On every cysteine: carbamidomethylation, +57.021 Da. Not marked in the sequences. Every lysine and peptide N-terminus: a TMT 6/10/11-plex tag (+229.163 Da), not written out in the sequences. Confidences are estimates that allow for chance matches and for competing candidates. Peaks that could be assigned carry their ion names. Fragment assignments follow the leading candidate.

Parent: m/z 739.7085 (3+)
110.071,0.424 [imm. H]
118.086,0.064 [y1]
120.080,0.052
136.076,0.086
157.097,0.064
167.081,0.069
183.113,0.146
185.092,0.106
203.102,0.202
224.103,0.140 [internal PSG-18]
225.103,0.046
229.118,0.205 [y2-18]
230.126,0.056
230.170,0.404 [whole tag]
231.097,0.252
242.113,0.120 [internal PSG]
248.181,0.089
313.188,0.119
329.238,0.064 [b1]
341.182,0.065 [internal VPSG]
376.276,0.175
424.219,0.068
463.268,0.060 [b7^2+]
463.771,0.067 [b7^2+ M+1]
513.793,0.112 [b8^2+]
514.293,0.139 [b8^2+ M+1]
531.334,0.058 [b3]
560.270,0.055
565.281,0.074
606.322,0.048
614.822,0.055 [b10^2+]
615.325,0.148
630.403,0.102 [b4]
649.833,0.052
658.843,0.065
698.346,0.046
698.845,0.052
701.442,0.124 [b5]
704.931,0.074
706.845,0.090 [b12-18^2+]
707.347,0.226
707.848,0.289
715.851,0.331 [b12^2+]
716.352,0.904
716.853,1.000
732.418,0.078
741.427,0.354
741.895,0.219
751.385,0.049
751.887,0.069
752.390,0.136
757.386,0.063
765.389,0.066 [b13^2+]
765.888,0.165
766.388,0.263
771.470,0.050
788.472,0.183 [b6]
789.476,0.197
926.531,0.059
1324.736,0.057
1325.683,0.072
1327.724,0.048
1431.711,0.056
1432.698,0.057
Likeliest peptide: VTTVASHTSDSDVPSGVTEV
Est. probability: 99%
Error: +1.1 ppm | Protein match: Clusterin (CLU, P10909) | Peptide ends: one end was not made by the enzyme | Stretches of unproven order: S9-D10, S11-D12, P14-E19

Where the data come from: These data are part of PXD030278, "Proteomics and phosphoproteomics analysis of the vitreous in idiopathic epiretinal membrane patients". This sample is of Homo sapiens origin. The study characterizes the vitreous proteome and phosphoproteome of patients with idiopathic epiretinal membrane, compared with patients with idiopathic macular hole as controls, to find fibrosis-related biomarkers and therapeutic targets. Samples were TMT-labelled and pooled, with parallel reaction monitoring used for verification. Sample conditions: material: vitreous humor. Cleaved with trypsin. For these measurements the instrument was Orbitrap Exploris 480 and fragmentation was done by HCD.